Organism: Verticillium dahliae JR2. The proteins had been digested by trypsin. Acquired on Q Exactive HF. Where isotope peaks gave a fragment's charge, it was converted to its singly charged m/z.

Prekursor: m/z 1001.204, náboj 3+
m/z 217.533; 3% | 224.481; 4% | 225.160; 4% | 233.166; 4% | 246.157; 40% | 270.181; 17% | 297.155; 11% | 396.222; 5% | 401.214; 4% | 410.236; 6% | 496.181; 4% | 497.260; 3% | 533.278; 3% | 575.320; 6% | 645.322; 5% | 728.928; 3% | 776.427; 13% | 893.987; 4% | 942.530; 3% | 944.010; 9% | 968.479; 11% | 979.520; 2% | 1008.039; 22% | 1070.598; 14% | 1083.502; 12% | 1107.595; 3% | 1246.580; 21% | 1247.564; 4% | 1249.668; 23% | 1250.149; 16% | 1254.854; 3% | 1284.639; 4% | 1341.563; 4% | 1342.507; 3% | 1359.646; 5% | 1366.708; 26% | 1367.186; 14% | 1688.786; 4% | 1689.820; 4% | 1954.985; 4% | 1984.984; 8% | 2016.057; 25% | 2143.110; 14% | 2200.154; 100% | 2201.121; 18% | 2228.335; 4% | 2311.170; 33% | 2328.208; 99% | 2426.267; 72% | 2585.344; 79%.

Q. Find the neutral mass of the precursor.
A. The neutral mass is 3000.590 Da, from (m/z − 1.00728) × 3.

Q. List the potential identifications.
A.
1) GVLFSAVQGQGATSFPLRDGALALAAAADAR: high, 99%

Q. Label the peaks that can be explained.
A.
- 246.157: y2
- 270.181: b3
- 575.320: b6
- 645.322: y7
- 776.427: y16²⁺
- 942.530: y10
- 944.010: y19²⁺
- 979.520: y20²⁺
- 1008.039: y21²⁺
- 1070.598: y12
- 1249.668: y26²⁺
- 1366.708: y28²⁺
- 2143.110: y22
- 2200.154: y23
- 2311.170: y24-NH3
- 2328.208: y24
- 2585.344: y27

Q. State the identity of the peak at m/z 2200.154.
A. The ion y23 gives the peak at m/z 2200.154; it corresponds to the last 23 residues (GQGATSFPLRDGALALAAAADAR), charge 1+.

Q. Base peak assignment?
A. m/z 2200.154 is labelled y23, which refers to the last 23 residues (GQGATSFPLRDGALALAAAADAR), charge 1+.

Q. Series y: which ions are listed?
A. y2, y7, y10, y12, y16, y19, y20, y21, y22, y23, y24, y26, y27 and y28.

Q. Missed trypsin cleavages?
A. The chain stayed uncut after R18, which makes 1.